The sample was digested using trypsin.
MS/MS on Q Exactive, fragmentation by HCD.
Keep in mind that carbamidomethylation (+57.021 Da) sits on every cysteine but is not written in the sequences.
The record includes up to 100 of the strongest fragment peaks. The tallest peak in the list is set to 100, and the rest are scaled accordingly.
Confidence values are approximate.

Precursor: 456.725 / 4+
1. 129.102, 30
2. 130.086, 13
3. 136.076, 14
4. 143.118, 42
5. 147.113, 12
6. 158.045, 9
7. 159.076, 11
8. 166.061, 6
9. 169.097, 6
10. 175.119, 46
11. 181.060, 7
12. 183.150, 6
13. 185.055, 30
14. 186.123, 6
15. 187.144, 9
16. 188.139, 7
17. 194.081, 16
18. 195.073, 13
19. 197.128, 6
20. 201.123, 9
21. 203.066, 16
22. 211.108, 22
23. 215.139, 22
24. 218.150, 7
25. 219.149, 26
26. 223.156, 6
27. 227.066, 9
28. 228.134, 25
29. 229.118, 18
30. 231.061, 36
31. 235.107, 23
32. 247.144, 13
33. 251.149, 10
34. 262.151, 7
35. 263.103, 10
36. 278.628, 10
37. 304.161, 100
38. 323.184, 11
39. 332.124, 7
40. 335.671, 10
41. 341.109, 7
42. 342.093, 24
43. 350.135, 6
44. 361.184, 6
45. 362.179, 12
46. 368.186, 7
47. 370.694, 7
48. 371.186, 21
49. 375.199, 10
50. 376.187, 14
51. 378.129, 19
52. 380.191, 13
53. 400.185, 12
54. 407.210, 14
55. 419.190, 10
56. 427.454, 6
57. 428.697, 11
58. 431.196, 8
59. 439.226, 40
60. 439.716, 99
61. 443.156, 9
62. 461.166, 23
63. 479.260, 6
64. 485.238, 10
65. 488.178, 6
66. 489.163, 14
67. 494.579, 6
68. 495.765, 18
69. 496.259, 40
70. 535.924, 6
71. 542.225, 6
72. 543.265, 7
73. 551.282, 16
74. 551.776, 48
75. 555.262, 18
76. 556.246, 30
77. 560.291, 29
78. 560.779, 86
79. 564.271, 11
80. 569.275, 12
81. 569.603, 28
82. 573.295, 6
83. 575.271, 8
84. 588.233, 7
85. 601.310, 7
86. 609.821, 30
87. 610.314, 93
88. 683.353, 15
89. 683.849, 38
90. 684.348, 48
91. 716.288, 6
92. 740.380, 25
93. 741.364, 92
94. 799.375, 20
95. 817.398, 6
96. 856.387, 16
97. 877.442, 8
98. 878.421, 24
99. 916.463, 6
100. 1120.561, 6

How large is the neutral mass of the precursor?
1822.871 Da, which is the difference m/z − 1.00728 multiplied by 4.

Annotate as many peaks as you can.
y1	175.119
y2	304.161
y3	419.190
y4	556.246
y4^2+	278.628
y5	684.348
y6	741.364
y6^2+	371.186
y7	878.421
y7^2+	439.716
y8^2+	496.259
y9	1120.561
y9^2+	560.779
y10^2+	610.314
y10^3+	407.210
y11^2+	683.849
y12^3+	494.579
b2	228.134
y6-18^2+	362.179
y7-17^2+	431.196
y9-18^2+	551.776
y10-18^2+	601.310
b2-17	211.108
b5-17	588.233
internal-GK	186.123
internal-VE-28	201.123
internal-DD-28	203.066
internal-FV-28	219.149
internal-IH-28	223.156
internal-VE	229.118
internal-DD	231.061
internal-DF-28	235.107
internal-FV	247.144
internal-IH	251.149
internal-DF	263.103
internal-HGK	323.184
internal-FVE	376.187
internal-DDF	378.129
internal-EIH	380.191
internal-VEIH	479.260

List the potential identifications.
VQDDFVEIHGKHN[Deamidated]ER
Estimated confidence: 99%
Other possibilities: n/a

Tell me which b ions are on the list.
b2.

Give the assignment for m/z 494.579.
That peak, m/z 494.579, is y12^3+: the last 12 residues (DFVEIHGKHNER), charge 3+.

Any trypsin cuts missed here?
1: after K11.

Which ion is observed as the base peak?
What appears at m/z 304.161 is y2, namely the last 2 residues (ER), charge 1+.